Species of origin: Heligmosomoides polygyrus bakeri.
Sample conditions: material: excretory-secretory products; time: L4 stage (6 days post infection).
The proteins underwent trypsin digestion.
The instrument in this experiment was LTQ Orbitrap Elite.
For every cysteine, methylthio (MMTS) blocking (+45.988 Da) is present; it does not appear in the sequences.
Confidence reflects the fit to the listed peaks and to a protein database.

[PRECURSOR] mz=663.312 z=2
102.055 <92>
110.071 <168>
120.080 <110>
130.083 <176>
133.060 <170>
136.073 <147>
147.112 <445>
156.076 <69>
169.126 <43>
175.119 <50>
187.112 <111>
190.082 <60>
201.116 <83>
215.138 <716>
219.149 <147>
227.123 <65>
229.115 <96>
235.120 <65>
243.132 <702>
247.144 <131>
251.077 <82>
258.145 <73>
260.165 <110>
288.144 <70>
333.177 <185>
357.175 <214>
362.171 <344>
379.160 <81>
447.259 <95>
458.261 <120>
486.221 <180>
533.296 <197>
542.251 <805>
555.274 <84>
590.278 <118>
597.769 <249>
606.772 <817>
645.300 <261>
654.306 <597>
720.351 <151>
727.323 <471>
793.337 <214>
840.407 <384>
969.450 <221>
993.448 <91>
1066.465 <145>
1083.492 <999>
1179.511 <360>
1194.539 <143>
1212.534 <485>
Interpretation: IENELGDSLGEK and a sodium ion in place of a proton (+21.982 Da), position not fixed by the fragments
Conf.: 90%
Protein match: Lipocln_cytosolic_FA-bd_dom domain-containing protein (HPBE_LOCUS12866, A0A183FWN1)
Protein's organism: Heligmosomoides polygyrus
Neutral mass: 1324.609 Da
Peak labels:
102.055: immonium E
147.112: y1
215.138: a2
243.132: b2
258.145: y2-H2O
333.177: y3
357.175: b3
486.221: b4
533.296: y5
542.251: y10++
597.769: y11-H2O++
606.772: y11++
654.306: precursor-H2O++
727.323: y7
793.337: b7
840.407: y8
969.450: y9
993.448: b9
1066.465: y10-NH3
1083.492: y10
1179.511: b11
1194.539: y11-H2O
1212.534: y11